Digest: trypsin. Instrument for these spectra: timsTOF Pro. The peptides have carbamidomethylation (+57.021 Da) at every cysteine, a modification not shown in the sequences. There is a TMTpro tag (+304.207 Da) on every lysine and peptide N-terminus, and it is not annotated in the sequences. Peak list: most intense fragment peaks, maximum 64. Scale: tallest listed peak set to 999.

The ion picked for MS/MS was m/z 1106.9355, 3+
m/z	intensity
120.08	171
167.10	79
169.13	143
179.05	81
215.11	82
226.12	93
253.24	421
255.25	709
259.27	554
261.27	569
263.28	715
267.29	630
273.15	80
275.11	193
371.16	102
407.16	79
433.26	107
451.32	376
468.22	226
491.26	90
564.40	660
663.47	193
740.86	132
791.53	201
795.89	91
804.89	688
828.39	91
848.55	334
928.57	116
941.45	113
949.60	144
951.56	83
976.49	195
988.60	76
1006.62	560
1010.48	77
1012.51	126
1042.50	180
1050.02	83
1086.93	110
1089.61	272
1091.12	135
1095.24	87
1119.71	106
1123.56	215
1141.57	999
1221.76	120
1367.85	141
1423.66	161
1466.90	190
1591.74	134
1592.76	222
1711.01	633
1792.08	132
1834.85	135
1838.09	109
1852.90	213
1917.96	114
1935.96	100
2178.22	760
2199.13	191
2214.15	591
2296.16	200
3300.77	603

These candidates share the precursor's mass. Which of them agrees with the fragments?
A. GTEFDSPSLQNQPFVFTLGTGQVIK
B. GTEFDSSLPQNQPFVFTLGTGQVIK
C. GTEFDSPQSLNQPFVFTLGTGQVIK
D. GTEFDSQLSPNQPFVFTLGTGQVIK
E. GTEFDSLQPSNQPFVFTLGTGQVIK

B.

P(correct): 99%
Fragment annotation:
120.08 → immonium F
226.12 → int PQ
451.32 → y1
468.22 → int PQNQ
491.26 → int PFVF
564.40 → y2
663.47 → y3
791.53 → y4
848.55 → y5
941.45 → b6
949.60 → y6
988.60 → y7-H2O
1006.62 → y7
1010.48 → b7-H2O
1089.61 → y17(2+)
1119.71 → y8
1123.56 → b8-H2O
1141.57 → b8
1466.90 → y11
1591.74 → b12-NH3
1592.76 → b12-NH3 isotope
1711.01 → y13
1852.90 → b14
2178.22 → y17
2296.16 → b18-NH3